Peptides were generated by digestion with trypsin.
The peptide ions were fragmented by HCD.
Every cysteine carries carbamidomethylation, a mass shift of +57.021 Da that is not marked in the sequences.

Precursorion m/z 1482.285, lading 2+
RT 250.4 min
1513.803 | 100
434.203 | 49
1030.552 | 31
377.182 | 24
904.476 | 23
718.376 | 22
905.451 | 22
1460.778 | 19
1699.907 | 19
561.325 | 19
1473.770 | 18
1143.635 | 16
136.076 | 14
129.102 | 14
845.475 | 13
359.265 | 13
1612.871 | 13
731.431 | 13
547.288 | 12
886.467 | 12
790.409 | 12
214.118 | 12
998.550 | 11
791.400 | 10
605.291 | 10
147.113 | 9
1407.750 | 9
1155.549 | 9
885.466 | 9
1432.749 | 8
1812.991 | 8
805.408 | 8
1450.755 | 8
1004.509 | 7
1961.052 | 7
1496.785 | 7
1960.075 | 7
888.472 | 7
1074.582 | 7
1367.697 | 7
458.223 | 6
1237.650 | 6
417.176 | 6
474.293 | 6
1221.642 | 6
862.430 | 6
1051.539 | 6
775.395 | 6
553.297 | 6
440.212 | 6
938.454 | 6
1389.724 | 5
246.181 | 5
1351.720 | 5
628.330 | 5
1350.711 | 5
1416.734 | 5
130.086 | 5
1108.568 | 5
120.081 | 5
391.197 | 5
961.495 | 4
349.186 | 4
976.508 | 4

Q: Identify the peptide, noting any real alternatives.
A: [+43.0058]-GLYGIKDDVFLSVPCILGQNGISDLVK, probability 99%

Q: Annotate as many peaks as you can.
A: 147.113 y1 | 246.181 y2 | 359.265 y3 | 474.293 y4 | 561.325 y5 | 731.431 y7 | 845.475 y8 | 1030.552 y10 | 1143.635 y11 | 1513.803 y14 | 1612.871 y15 | 1699.907 y16 | 1812.991 y17 | 1960.075 y18 | 214.118 b2 | 377.182 b3 | 434.203 b4 | 547.288 b5 | 790.409 b7 | 1004.509 b9 | 1450.755 b13 | 129.102 y1-H2O | 130.086 y1-NH3 | 1496.785 y14-NH3 | 1432.749 b13-H2O | 1051.539 b19-NH3^2 | 349.186 a3 | 976.508 a9 | 1473.770 parent-NH3^2 | 458.223 int KDDV | 120.081 imm. F | 136.076 imm. Y

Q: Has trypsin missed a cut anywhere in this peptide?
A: 1, C-terminal to K6.

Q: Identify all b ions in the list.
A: b2, b3, b4, b5, b7, b9 and b13.

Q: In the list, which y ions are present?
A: y1, y2, y3, y4, y5, y7, y8, y10, y11, y14, y15, y16, y17 and y18.

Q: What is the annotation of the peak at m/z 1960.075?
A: At m/z 1960.075: y18, corresponding to the last 18 residues (FLSVPCILGQNGISDLVK), charge 1+.